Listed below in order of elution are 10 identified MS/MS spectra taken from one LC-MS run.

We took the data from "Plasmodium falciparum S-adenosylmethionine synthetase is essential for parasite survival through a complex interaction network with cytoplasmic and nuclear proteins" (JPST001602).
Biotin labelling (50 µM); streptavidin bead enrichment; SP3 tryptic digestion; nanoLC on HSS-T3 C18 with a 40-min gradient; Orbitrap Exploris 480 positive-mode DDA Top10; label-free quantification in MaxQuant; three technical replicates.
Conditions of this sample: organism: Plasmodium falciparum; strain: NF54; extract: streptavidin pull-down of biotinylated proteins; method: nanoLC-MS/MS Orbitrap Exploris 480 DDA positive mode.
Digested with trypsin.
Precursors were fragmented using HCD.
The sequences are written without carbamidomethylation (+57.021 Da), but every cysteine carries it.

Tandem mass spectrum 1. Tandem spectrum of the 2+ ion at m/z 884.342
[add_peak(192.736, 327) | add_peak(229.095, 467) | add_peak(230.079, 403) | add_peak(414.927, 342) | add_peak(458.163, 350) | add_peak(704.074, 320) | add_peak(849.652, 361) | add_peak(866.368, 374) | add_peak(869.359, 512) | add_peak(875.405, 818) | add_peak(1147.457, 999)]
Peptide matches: {"DNNNYDYNENSYDK": "good"}
Fragment assignments:
m/z 229.10: int(NN)
m/z 230.08: b2
m/z 458.16: b4
m/z 869.36: y7
m/z 1147.46: y9

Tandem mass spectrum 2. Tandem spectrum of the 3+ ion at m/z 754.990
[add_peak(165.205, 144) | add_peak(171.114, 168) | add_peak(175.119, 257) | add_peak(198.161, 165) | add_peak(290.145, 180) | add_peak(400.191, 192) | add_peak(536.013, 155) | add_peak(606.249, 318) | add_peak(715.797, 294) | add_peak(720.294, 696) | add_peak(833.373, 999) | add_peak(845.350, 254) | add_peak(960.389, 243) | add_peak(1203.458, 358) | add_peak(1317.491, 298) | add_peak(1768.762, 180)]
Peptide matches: {"RGDATNDDNEDNIINSNDDR": "good"}
Fragment assignments:
m/z 175.12: y1
m/z 290.15: y2
m/z 400.19: b4
m/z 606.25: y5
m/z 715.80: b13²⁺
m/z 720.29: y6
m/z 833.37: y7
m/z 845.35: b8
m/z 1203.46: b11
m/z 1317.49: b12

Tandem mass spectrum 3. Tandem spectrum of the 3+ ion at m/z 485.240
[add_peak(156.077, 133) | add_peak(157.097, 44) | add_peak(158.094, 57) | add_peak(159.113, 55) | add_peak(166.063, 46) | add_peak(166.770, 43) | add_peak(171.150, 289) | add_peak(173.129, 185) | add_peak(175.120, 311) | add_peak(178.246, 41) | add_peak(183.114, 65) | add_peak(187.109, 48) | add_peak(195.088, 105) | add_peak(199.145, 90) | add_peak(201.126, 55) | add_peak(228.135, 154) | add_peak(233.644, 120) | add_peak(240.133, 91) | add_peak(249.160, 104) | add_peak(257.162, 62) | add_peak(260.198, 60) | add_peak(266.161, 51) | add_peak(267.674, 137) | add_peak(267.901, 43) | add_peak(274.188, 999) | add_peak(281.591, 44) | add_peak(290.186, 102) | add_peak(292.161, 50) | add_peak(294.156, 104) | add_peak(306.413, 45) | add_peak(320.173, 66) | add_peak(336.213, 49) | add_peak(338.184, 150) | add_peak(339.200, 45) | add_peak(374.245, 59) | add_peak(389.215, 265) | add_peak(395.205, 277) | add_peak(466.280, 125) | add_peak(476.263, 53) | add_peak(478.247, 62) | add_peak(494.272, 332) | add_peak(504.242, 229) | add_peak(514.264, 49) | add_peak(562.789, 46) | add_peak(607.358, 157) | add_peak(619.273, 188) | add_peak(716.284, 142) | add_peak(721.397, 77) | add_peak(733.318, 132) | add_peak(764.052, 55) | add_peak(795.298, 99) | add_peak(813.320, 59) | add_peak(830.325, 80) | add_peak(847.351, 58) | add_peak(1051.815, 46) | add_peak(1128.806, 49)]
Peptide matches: {"SIHGVLNNDDDVR": "firm"}
Fragment assignments:
m/z 157.10: int(GV)
m/z 158.09: y1-NH3
m/z 173.13: a2
m/z 175.12: y1
m/z 183.11: b2-H2O
m/z 195.09: int(HG)
m/z 201.13: b2
m/z 228.14: int(LN)
m/z 257.16: y2-NH3
m/z 274.19: y2
m/z 294.16: int(HGV)
m/z 320.17: b3-H2O
m/z 338.18: b3
m/z 389.22: y3
m/z 395.21: b4
m/z 466.28: a5
m/z 476.26: b5-H2O
m/z 494.27: b5
m/z 504.24: y4
m/z 607.36: b6
m/z 619.27: y5
m/z 716.28: y6-NH3
m/z 721.40: b7
m/z 733.32: y6
m/z 830.33: y7-NH3
m/z 847.35: y7

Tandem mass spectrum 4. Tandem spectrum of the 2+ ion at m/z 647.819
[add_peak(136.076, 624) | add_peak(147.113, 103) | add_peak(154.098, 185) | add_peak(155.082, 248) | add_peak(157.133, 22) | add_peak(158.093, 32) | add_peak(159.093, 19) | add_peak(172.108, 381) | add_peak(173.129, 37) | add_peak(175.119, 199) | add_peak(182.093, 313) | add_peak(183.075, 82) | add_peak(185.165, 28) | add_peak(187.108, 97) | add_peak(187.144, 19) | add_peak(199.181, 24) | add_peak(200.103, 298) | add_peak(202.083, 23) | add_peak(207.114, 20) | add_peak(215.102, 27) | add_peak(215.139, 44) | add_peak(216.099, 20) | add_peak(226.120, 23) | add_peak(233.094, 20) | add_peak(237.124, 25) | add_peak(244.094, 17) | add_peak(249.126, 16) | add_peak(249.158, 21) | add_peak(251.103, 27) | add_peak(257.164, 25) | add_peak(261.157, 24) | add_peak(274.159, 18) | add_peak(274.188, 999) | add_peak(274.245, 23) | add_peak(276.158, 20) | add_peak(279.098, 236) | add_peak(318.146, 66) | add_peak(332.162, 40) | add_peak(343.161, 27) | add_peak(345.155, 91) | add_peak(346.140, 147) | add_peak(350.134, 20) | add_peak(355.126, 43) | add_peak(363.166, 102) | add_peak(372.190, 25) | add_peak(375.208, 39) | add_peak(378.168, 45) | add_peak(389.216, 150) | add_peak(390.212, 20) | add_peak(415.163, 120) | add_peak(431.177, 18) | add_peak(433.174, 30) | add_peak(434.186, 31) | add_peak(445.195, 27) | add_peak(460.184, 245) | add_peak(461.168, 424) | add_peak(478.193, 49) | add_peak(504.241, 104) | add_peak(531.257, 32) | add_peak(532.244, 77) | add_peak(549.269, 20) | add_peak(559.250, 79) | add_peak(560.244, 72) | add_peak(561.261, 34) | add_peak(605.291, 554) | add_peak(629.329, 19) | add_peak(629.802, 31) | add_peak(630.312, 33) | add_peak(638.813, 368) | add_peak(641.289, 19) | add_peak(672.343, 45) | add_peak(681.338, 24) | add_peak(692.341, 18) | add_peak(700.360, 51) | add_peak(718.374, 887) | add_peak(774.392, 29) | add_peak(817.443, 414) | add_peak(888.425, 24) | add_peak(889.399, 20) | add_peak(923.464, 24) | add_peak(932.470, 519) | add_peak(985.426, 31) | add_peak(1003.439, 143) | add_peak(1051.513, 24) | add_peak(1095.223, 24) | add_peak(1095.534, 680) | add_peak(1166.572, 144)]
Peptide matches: {"QAYDVLTDDVR": "firm"}
Fragment assignments:
m/z 136.08: imm(Y)
m/z 158.09: y1-NH3
m/z 172.11: a2
m/z 175.12: y1
m/z 182.09: b2-H2O
m/z 183.08: b2-NH3
m/z 187.11: int(DV-CO)
m/z 187.14: int(LT-CO)
m/z 200.10: b2
m/z 215.10: int(DV)
m/z 215.14: int(LT)
m/z 251.10: int(YD-CO)
m/z 257.16: y2-NH3
m/z 274.19: y2
m/z 279.10: int(YD)
m/z 345.16: b3-H2O
m/z 346.14: b3-NH3
m/z 350.13: int(AYD)
m/z 363.17: b3
m/z 372.19: y3-NH3
m/z 378.17: int(YDV)
m/z 389.22: y3
m/z 431.18: int(TDDV)
m/z 445.20: int(LTDD)
m/z 460.18: b4-H2O
m/z 461.17: b4-NH3
m/z 478.19: b4
m/z 504.24: y4
m/z 559.25: b5-H2O
m/z 605.29: y5
m/z 638.81: prec-H2O²⁺
m/z 672.34: b6-H2O
m/z 700.36: y6-H2O
m/z 718.37: y6
m/z 817.44: y7
m/z 889.40: b8-NH3
m/z 932.47: y8
m/z 1003.44: b9-H2O
m/z 1095.53: y9
m/z 1166.57: y10

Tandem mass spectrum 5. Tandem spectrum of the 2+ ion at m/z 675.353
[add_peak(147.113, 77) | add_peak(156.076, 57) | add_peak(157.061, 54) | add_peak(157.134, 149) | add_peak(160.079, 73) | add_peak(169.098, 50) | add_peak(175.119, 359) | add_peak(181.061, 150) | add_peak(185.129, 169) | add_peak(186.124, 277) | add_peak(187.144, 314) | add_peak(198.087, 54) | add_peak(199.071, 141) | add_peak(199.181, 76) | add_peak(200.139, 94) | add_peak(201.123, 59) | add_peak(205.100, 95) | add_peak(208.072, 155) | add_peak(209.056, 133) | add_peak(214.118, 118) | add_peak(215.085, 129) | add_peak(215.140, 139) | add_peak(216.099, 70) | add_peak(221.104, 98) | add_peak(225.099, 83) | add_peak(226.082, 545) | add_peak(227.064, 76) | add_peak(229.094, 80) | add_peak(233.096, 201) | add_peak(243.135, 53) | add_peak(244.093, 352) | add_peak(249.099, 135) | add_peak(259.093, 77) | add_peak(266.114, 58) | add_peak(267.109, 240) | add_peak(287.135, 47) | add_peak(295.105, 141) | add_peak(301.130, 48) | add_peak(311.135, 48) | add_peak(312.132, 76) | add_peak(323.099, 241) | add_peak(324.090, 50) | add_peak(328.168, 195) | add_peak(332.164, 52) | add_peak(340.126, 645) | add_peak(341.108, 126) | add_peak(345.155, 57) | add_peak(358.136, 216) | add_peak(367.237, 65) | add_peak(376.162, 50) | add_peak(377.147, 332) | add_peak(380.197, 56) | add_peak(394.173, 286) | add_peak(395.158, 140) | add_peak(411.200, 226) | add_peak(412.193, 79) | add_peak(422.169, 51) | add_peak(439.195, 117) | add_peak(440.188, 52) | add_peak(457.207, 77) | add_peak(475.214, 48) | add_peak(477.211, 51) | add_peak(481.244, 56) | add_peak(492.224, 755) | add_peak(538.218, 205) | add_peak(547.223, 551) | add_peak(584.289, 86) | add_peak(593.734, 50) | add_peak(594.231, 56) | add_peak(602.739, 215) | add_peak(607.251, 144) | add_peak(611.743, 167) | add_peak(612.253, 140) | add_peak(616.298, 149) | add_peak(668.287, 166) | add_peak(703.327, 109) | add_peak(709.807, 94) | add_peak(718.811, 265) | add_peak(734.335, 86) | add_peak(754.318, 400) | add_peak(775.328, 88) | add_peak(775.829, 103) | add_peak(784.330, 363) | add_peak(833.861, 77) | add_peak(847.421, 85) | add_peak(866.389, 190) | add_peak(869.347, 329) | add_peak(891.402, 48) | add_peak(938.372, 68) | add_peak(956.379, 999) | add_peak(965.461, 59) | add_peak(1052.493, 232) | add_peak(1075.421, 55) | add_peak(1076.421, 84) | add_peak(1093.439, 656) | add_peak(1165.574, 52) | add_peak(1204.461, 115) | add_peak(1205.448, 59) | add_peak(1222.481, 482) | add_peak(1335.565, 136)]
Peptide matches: {"ALISVYSPNEEK": "good"}
Fragment assignments:
m/z 147.11: y1
m/z 157.13: a2
m/z 185.13: b2
m/z 367.24: b4-H2O
m/z 616.30: y5
m/z 703.33: y6
m/z 866.39: y7
m/z 965.46: y8
m/z 1052.49: y9
m/z 1165.57: y10
Probably co-isolated: ENNVMTIEHSDFDGMER (3+, m/z 675.29): y1 175.12, b2 244.09, b3 358.14, b4 457.21, y4 492.22, y5 607.25, y6 754.32, y7 869.35, y8 956.38, y9 1093.44, y10 1222.48, y11 1335.57

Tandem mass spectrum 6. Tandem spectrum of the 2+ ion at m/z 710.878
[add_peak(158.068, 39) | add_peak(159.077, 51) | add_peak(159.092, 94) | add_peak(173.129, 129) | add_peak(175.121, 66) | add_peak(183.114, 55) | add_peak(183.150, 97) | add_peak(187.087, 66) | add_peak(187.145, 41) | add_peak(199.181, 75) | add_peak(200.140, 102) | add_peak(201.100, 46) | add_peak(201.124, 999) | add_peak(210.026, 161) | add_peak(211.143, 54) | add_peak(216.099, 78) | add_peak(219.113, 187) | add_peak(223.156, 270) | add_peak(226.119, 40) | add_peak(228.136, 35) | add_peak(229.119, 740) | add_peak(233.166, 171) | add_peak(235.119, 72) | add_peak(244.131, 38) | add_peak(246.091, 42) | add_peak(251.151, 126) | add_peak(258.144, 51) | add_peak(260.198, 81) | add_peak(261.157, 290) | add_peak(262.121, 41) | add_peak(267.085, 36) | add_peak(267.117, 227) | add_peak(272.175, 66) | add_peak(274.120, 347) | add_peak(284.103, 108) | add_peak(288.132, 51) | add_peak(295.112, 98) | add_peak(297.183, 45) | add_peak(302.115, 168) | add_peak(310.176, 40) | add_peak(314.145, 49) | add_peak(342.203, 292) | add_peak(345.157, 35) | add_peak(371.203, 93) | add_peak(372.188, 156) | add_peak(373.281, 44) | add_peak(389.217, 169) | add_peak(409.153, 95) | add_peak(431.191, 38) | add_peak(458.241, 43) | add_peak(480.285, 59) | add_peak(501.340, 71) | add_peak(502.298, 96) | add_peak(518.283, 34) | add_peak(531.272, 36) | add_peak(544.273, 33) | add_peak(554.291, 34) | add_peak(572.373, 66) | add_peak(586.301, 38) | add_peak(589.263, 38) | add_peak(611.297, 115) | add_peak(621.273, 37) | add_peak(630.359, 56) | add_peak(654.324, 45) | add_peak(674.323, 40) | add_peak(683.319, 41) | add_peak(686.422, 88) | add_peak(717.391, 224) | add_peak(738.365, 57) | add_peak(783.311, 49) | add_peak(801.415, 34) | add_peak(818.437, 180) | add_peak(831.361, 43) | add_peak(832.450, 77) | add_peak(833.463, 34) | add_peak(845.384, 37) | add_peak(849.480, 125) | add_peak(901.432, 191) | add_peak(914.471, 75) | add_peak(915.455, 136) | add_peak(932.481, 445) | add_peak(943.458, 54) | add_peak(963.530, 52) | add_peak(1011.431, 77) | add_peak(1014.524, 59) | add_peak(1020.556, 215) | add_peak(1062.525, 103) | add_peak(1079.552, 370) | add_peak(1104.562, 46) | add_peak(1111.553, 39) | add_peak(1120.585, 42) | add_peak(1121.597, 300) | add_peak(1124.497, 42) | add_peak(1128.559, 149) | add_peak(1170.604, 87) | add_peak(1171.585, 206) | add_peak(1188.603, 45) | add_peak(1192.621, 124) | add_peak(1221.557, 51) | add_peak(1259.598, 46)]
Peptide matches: {"DILFNTSQIQNK": "firm"}
Fragment assignments:
m/z 201.12: a2
m/z 216.10: int(NT)
m/z 229.12: b2
m/z 244.13: y2-NH3
m/z 261.16: y2
m/z 262.12: int(FN)
m/z 342.20: b3
m/z 371.20: y3-H2O
m/z 372.19: y3-NH3
m/z 389.22: y3
m/z 431.19: int(NTSQ)
m/z 502.30: y4
m/z 531.27: y9-H2O²⁺
m/z 630.36: y5
m/z 717.39: y6
m/z 801.42: y7-NH3
m/z 818.44: y7
m/z 914.47: y8-H2O
m/z 915.46: y8-NH3
m/z 932.48: y8
m/z 1014.52: b9-H2O
m/z 1062.53: y9-NH3
m/z 1079.55: y9
m/z 1192.62: y10
Probably co-isolated: YMNIYEEGLYK (2+, m/z 711.84): b2 295.11, y2 310.18, b3 409.15, y4 480.29, y6 738.37, y7 901.43, y9 1128.56, y10 1259.60

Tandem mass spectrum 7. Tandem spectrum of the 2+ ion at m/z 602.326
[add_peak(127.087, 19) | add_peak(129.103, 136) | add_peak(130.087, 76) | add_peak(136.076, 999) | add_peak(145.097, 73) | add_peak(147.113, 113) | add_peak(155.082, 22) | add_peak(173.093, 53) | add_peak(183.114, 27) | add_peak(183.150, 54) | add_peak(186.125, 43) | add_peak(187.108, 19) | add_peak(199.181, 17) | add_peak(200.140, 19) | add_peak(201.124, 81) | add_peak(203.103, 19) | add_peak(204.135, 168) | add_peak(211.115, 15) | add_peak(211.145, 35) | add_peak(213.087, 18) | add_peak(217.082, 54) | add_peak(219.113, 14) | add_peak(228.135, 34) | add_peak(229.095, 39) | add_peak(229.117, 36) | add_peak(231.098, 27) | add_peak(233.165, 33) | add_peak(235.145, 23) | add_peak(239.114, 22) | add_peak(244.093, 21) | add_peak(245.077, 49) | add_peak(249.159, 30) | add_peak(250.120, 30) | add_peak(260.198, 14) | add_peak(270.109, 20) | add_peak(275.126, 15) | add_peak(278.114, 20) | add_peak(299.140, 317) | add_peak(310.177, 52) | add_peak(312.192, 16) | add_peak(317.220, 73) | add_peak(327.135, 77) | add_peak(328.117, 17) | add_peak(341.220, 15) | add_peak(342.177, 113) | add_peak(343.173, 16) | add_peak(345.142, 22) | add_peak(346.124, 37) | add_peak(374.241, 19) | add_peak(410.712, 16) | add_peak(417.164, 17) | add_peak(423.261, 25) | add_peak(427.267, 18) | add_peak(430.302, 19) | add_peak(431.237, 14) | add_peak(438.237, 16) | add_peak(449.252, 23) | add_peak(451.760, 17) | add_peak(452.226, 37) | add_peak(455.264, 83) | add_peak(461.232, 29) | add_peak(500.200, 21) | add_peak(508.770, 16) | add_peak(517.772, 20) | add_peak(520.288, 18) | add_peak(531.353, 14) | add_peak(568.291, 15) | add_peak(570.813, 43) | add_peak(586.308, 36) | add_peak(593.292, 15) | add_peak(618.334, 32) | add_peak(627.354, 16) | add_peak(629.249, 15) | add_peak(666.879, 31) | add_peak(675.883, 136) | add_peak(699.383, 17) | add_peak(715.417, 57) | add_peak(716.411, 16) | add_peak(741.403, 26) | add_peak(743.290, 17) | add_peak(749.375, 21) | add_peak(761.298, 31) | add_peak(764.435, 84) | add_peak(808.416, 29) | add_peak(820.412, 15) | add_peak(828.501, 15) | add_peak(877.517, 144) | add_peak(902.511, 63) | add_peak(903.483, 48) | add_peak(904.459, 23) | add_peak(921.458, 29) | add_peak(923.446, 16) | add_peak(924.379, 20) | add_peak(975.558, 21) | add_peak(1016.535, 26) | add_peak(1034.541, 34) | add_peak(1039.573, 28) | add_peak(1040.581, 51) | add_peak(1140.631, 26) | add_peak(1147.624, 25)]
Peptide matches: {"YYINNLIYK": "firm"}
Fragment assignments:
m/z 129.10: y1-H2O
m/z 130.09: y1-NH3
m/z 136.08: imm(Y)
m/z 147.11: y1
m/z 299.14: a2
m/z 310.18: y2
m/z 327.14: b2
m/z 341.22: int(NLI)
m/z 342.18: int(INN)
m/z 423.26: y3
m/z 455.26: int(INNL)
m/z 764.44: y6
m/z 877.52: y7
m/z 1040.58: y8

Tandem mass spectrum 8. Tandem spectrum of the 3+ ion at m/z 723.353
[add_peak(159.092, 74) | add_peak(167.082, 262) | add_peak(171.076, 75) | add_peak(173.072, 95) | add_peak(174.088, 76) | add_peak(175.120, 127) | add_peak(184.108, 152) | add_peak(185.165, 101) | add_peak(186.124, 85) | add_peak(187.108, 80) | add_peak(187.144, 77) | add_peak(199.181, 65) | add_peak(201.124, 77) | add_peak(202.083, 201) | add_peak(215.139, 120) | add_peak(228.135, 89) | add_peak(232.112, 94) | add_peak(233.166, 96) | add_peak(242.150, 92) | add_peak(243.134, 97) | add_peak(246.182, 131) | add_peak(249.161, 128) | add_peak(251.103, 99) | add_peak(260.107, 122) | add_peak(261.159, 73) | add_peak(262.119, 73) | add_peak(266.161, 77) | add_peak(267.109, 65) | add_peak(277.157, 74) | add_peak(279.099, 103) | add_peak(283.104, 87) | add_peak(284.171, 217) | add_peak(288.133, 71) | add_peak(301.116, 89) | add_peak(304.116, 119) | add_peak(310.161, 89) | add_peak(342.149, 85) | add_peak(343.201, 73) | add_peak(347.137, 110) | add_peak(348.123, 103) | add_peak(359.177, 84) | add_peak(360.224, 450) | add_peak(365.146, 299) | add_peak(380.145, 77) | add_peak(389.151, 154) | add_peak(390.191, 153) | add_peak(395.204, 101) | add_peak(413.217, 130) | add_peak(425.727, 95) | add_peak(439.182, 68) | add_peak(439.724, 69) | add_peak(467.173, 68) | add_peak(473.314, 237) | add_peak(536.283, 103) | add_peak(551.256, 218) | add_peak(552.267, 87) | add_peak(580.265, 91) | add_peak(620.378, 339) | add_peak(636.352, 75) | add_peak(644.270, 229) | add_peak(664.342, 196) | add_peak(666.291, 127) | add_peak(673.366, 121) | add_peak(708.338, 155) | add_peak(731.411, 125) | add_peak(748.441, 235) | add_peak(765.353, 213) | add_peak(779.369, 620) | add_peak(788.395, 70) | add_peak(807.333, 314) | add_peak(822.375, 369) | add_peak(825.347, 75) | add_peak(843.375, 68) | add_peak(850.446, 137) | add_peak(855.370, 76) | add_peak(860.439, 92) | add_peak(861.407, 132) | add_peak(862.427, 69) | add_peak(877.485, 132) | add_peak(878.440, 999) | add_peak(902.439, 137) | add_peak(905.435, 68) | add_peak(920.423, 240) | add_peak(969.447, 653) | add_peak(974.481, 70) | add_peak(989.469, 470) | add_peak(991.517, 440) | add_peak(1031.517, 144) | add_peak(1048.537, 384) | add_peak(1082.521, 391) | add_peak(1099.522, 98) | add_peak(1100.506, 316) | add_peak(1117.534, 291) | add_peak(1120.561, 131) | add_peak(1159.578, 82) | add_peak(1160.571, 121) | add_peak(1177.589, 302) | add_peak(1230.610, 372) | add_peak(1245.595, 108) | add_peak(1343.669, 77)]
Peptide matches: {"QMVSTDYIIQSNDFIEHK": "firm"}
Fragment assignments:
m/z 232.11: a2
m/z 260.11: b2
m/z 266.16: y2-H2O
m/z 284.17: y2
m/z 304.12: int(STD)
m/z 342.15: b3-NH3
m/z 359.18: b3
m/z 380.15: int(TDY)
m/z 395.20: y3-H2O
m/z 413.22: y3
m/z 644.27: b6-H2O
m/z 673.37: y5
m/z 788.40: y6
m/z 807.33: b7-H2O
m/z 825.35: b7
m/z 902.44: y7
m/z 905.44: y15²⁺
m/z 920.42: b8-H2O
m/z 989.47: y8
m/z 1099.52: y9-H2O
m/z 1100.51: y9-NH3
m/z 1117.53: y9
m/z 1230.61: y10

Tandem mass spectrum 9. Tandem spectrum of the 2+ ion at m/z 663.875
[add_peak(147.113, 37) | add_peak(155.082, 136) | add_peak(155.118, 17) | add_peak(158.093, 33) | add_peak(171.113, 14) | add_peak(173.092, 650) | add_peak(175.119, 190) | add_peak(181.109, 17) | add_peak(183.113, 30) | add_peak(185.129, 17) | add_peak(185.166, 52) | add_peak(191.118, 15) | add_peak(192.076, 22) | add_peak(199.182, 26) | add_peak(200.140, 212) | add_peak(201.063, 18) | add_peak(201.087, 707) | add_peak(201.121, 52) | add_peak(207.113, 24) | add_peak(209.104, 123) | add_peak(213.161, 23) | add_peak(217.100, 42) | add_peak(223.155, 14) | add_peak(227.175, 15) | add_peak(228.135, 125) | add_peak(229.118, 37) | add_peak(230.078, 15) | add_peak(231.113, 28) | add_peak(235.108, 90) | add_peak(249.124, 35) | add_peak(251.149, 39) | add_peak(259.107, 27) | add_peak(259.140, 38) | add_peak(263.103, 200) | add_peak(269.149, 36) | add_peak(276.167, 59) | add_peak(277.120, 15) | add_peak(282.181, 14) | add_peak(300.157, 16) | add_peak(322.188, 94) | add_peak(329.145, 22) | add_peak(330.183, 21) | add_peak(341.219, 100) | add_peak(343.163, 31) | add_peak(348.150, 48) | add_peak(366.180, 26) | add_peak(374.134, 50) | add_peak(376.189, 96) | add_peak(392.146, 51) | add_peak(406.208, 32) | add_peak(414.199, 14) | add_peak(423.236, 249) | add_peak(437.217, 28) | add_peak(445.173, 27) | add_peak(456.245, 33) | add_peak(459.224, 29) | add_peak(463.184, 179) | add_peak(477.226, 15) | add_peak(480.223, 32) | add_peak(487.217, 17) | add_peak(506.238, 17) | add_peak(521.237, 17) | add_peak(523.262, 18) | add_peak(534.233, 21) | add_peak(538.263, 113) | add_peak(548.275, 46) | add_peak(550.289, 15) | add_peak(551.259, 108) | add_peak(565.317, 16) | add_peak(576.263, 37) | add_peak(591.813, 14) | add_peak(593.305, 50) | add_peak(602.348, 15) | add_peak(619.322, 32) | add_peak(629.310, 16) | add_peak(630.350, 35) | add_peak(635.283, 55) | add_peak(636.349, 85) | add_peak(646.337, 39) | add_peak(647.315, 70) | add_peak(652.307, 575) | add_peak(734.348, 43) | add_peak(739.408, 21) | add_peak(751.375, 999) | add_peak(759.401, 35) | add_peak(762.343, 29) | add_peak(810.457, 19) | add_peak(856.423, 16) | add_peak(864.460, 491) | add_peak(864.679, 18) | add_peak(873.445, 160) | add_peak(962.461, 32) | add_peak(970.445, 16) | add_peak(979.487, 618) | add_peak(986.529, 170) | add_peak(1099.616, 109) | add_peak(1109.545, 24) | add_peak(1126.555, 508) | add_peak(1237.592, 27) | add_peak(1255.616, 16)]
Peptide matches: {"NLLINENLLDR": "good"}
Fragment assignments:
m/z 158.09: y1-NH3
m/z 175.12: y1
m/z 200.14: a2
m/z 228.14: b2
m/z 341.22: b3
m/z 759.40: y6
m/z 856.42: y7-NH3
m/z 873.45: y7
m/z 986.53: y8
m/z 1099.62: y9

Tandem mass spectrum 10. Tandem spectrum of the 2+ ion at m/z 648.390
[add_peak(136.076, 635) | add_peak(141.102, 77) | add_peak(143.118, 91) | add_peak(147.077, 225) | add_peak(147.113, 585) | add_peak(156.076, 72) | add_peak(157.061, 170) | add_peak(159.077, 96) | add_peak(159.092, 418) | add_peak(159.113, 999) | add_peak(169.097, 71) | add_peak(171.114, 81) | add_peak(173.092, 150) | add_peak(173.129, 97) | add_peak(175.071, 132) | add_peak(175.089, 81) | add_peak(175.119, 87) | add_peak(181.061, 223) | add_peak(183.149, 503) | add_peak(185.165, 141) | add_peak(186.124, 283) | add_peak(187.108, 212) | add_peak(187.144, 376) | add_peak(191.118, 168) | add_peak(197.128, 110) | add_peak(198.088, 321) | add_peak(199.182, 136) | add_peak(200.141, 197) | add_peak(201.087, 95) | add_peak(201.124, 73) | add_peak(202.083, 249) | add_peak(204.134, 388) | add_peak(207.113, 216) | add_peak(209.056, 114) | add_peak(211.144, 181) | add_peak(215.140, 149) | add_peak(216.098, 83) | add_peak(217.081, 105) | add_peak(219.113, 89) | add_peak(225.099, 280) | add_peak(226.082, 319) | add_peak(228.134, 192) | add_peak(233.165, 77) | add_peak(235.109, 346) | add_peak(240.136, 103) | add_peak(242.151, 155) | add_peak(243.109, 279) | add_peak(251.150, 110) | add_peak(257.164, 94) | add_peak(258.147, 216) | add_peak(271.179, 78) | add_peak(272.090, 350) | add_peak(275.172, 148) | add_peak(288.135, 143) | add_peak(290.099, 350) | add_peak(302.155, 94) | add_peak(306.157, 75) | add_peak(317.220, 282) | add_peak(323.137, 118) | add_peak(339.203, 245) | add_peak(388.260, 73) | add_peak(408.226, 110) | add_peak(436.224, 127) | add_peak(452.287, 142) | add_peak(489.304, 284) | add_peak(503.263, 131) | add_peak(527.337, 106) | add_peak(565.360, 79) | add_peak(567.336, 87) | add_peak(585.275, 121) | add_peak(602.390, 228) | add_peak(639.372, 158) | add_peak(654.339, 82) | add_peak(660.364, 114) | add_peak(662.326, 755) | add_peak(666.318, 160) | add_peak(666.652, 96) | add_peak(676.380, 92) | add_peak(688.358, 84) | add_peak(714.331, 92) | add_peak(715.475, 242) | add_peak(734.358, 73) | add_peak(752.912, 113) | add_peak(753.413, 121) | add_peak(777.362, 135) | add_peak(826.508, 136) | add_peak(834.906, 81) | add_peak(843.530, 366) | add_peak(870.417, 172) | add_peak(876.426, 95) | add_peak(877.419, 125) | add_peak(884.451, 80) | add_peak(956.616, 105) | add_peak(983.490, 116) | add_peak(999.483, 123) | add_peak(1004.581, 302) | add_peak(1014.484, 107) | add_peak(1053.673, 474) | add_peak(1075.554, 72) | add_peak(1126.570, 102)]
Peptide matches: {"QNPIQLLTLQK": "firm"}
Fragment assignments:
m/z 147.11: y1
m/z 225.10: b2-H2O
m/z 226.08: b2-NH3
m/z 243.11: b2
m/z 257.16: y2-H2O
m/z 258.15: y2-NH3
m/z 275.17: y2
m/z 323.14: b3-NH3
m/z 339.20: int(PIQ)
m/z 388.26: y3
m/z 436.22: b4-NH3
m/z 452.29: int(PIQL)
m/z 489.30: y4
m/z 527.34: y9²⁺
m/z 602.39: y5
m/z 676.38: b6-H2O
m/z 715.48: y6
m/z 826.51: y7-NH3
m/z 843.53: y7
m/z 956.62: y8
m/z 1004.58: b9-NH3
m/z 1053.67: y9